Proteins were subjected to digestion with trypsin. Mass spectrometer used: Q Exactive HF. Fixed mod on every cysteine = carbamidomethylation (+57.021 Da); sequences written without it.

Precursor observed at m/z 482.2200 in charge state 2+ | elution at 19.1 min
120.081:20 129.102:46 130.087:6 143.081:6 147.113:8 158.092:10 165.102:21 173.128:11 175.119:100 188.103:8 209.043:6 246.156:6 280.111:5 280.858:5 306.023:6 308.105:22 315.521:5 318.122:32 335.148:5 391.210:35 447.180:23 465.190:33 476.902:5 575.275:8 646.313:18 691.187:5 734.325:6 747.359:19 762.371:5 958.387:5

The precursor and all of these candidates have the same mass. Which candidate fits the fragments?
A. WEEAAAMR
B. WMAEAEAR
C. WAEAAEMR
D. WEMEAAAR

B, WMAEAEAR. The b and y ions that match come to 1 for A, 5 for B, 1 for C and 2 for D.

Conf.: 0.98
Peak assignments: y1-NH3+ 158.092; y1+ 175.119; y2+ 246.156; b2+ 318.122; y5+ 575.275; y6+ 646.313